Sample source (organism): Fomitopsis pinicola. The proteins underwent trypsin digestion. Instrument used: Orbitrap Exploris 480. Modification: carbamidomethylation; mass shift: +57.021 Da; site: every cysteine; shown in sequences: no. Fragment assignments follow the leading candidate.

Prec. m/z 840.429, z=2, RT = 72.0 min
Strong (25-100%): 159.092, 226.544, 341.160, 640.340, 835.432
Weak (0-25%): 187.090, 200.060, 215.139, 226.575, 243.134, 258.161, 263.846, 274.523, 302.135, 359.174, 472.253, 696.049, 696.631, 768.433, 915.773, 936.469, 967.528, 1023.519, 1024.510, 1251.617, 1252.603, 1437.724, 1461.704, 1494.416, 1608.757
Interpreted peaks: 835.43 (y7), 936.47 (y8), 1023.52 (y9), 1251.62 (y11), 1437.72 (y13), 243.13 (b2), 215.14 (a2), 302.14 (SVD internal)
Plausible peptides: {"IESVDLSTPLTYADR": "probable, 90%"}
Chemical formula: C73H118N18O27 | Monoisotopic mass: 1678.8414 Da | Intensity explained: 24% | Observed mass: 1678.843 Da | Order not fixed by the main ion series: I1-E2, S3-V4, D5-L6, P9-R15
Probable co-eluting peptide: ATWVGGVELFSDEYAQKPAPNGGK (3+), giving 359.17 (b3), 472.25 (y5), 640.34 (y7), 768.43 (y8), 967.53 (y10), 1461.70 (y14), 1608.76 (y15)